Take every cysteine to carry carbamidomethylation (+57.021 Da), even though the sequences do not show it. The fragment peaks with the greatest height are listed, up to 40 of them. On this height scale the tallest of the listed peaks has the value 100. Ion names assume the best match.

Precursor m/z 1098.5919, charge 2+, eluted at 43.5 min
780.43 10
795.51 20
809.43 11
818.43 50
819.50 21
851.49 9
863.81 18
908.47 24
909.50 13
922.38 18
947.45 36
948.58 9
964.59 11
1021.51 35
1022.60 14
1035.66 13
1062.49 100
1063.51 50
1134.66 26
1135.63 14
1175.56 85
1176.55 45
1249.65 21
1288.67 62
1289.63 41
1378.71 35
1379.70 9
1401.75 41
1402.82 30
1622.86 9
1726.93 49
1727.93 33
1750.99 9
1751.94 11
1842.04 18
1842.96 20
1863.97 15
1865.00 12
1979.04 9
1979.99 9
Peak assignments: 818.43 y8, 947.45 y9, 1062.49 y10, 1175.56 y11, 1288.67 y12, 1401.75 y13, 1726.93 y16, 863.81 y16^2, 1842.04 y17, 795.51 b8, 908.47 b9, 1021.51 b10, 1134.66 b11, 1249.65 b12, 1378.71 b13, 1622.86 b15, 1750.99 b17, 1863.97 b18, 1979.04 b19, 819.50 y8 M+1, 909.50 b9 M+1, 948.58 y9 M+1, 1022.60 b10 M+1, 1063.51 y10 M+1, 1135.63 b11 M+1, 1176.55 y11 M+1, 1289.63 y12 M+1, 1379.70 b13 M+1, 1402.82 y13 M+1, 1727.93 y16 M+1, 1751.94 b17 M+1, 1842.96 y17 M+1, 1865.00 b18 M+1, 1979.99 b19 M+1
Best match: ALAVDPEVLLLDEPFGALDAK
How sure: 99%
Modified residues: none; Formula: C101H162N22O32; Monoisotopic mass: 2195.1726 Da; Protein match: Sulfate/thiosulfate import ATP-binding protein CysA (cysA, P9WQM1); Organism: Mycobacterium tuberculosis; Residues the ladder does not order: A1-V4, P6-V8, P14-F15, G16-A17, A20-K21

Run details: Organism: Mycobacterium tuberculosis variant bovis BCG. The proteomes of membrane vesicles (extracellular vesicles) from Mycobacterium bovis BCG were compared between two culture conditions: static culture in Sauton's medium, used for vaccine production, and planktonic culture in Mueller-Hinton II broth. Two samples came from each condition. Conditions of this sample: strain: BCG; material: membrane vesicles; extract: SDS-PAGE in-gel tryptic digest. Cleaved with trypsin. Which instrument? LTQ Orbitrap Velos Pro. Fragment masses are of low resolution, good to about 0.5 m/z.